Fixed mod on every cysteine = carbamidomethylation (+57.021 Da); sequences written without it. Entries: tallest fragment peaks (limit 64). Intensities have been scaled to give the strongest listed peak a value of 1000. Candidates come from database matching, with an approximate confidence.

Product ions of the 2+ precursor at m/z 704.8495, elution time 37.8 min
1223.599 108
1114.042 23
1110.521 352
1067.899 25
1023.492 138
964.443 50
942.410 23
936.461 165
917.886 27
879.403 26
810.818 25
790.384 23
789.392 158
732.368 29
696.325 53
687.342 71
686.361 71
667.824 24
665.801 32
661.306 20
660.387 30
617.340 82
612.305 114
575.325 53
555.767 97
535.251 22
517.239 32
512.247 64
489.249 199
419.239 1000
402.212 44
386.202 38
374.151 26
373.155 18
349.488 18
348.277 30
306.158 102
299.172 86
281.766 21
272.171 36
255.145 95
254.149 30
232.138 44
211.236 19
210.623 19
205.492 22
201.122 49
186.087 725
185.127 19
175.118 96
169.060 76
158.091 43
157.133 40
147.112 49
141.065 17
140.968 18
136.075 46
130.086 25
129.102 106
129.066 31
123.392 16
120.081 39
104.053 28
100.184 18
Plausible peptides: {"GQISSFGDKPGGMK": "high"}
Modified residues: none
Calculated mass: 1407.6816 Da
Matched intensity: 54%
Cleavages seen: 9 of 13
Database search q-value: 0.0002
Order taken from the database: G1-Q2, P10-M13
Peaks accounted for: 104.05 [imm M], 120.08 [imm F], 129.10 [y1-H2O], 130.09 [y1-NH3], 147.11 [y1], 158.09 [a2], 169.06 [b2-NH3], 186.09 [b2], 201.12 [int. IS], 299.17 [b3], 386.20 [b4], 489.25 [y5], 512.25 [y10²⁺], 555.77 [y11²⁺], 612.31 [y12²⁺], 617.34 [y6], 667.82 [y13-NH3²⁺], 696.33 [precursor-NH3²⁺], 732.37 [y7], 789.39 [y8], 936.46 [y9], 1023.49 [y10], 1110.52 [y11], 1223.60 [y12]

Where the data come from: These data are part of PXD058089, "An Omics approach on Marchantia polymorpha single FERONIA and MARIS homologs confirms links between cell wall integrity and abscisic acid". Sampled organism(s): Marchantia polymorpha. Experimental condition: run type: fraction series; material: thallus with rhizoids; pooled conditions: Tak-1, Tak-2, Mpfer-1, Mpmri-1; extract: strong cation exchange fractionation; fraction: SCX fraction 7. Digested with trypsin. Run on Q Exactive Plus, fragmented with HCD.